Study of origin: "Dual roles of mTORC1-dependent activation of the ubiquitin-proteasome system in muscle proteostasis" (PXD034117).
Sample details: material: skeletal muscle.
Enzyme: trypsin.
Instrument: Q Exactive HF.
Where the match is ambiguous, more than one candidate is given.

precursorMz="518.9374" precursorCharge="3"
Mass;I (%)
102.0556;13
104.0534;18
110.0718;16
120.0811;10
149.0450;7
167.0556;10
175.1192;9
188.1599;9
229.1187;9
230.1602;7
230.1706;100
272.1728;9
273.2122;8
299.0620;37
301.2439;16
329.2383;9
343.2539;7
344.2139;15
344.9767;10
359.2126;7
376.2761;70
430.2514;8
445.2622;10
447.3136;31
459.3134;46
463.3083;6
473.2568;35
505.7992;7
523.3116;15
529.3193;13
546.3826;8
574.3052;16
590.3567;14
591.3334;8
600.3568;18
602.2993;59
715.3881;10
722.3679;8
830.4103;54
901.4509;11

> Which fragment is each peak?
376.2761 = y1, 523.3116 = y2, 344.2139 = b1, 473.2568 = b2, 602.2993 = b3, 715.3881 = b4, 830.4103 = b5, 901.4509 = b6, 459.3134 = y2-CH4SO, 590.3567 = y3-CH4SO, 445.2622 = a2, 574.3052 = a3, 229.1187 = LD internal, 102.0556 = immonium E, 104.0534 = immonium M, 230.1706 = whole tag

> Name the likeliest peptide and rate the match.
1. [+229.1629]-NEELDAMM[+15.9949]K[+229.1629] (98%)